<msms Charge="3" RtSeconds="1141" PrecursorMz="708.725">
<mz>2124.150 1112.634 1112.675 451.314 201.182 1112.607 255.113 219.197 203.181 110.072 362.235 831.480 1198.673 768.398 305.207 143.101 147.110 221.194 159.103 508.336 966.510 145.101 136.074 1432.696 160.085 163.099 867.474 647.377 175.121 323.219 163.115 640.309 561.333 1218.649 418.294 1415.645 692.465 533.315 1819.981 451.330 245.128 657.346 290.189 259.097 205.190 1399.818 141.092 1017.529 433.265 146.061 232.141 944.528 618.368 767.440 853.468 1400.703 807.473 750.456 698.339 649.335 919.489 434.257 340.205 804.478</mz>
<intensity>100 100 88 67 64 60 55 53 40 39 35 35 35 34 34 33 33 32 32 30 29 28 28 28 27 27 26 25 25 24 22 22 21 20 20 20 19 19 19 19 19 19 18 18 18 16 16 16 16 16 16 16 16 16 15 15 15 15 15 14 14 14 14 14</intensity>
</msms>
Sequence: [iTRAQ8plex]-GYDQVVHDVDLQK[iTRAQ8plex] (99%)
Theoretical neutral mass: 2123.1472 Da
Matched intensity: 25%
Cleavages seen: 8 of 12
Precursor neutral mass: 2123.153 Da
Order taken from the database: Y2-D3, H7-V9
Labelled peaks: [(451.314, "y1"), (290.189, "y2 2+"), (692.465, "y3"), (807.473, "y4"), (362.235, "b1"), (640.309, "b3"), (768.398, "b4"), (966.510, "b6"), (1432.696, "b10"), (1415.645, "b10-NH3"), (2124.150, "precursor"), (110.072, "H immonium"), (136.074, "Y immonium")]

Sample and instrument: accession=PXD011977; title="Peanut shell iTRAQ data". Sample origin: Arachis hypogaea. Conditions of this sample: run type: fraction series; material: shell; extract: high-pH reversed-phase peptide fraction; itraq channels: mixed treatment conditions. Digestion of the proteins employed trypsin. The spectra were recorded on TripleTOF 5600.